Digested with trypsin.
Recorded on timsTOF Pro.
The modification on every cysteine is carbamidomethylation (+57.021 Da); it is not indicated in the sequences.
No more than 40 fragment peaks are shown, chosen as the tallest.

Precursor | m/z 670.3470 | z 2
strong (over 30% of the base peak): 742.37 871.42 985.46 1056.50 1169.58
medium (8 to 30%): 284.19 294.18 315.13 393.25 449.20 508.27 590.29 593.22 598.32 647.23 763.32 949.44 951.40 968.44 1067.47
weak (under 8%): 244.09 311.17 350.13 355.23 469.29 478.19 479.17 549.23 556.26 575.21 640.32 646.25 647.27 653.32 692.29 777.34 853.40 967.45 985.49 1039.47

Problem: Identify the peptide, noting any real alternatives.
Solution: AVLANEAYDVFK 0.99

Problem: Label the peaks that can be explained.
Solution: 294.18 y(2), 393.25 y(3), 508.27 y(4), 742.37 y(6), 871.42 y(7), 985.46 y(8), 1056.50 y(9), 1169.58 y(10), 284.19 b(3), 355.23 b(4), 598.32 b(6), 653.32 y(5)-H2O, 853.40 y(7)-H2O, 967.45 y(8)-H2O, 968.44 y(8)-NH3, 1039.47 y(9)-NH3, 315.13 ANE internal, 350.13 AYD internal, 449.20 AYDV internal, 478.19 NEAY internal, 479.17 EAYD internal

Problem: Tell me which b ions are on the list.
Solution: b3, b4 and b6.

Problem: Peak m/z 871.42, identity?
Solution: You are looking at y(7) at m/z 871.42, which corresponds to the last 7 residues (EAYDVFK), charge 1+.

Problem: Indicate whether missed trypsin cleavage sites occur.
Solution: The peptide contains none.